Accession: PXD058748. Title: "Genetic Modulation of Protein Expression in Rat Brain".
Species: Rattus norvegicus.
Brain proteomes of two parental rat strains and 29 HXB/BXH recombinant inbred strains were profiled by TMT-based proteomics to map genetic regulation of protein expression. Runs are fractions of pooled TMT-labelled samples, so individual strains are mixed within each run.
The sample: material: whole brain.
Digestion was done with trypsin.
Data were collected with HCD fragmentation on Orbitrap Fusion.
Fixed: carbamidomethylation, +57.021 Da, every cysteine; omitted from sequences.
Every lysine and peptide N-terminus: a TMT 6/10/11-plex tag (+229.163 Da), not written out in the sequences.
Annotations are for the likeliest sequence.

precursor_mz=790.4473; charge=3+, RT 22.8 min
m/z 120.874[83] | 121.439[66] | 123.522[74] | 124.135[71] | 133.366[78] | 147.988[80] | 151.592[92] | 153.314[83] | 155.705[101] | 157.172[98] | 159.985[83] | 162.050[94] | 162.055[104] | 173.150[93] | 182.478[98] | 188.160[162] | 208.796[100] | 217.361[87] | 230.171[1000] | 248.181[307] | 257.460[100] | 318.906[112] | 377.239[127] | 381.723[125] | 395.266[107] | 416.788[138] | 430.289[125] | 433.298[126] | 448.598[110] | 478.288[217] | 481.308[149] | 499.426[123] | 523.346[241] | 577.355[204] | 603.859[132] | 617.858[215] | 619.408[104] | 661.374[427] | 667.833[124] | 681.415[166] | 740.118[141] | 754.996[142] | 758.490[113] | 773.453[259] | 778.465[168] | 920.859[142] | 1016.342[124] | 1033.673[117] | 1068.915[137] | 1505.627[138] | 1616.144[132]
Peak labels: 523.346 (y2 +FK), 681.415 (y4 +SA), 778.465 (y5 +P), 395.266 (b3^2+ +KTT), 481.308 (b5^2+ +AT), 617.858 (b8^2+ +SGE), 661.374 (b9^2+ +S), 577.355 (y3-NH3), 230.171 (whole tag)
First choice: KTTATSGESAQAPSAFK
Match confidence: 90%
Molecular formula: C95[13C]12H176N23[15N]3O33; Calculated monoisotopic mass: 2368.3207 Da; Bonds covered: 7 of 16; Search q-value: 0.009; From protein: Microtubule-associated protein 2 (Map2, P15146); Neutral mass: 2368.320 Da; Stretches of unproven order: K1-T3, A4-T5, S6-E8, A10-A12, S14-A15, F16-K17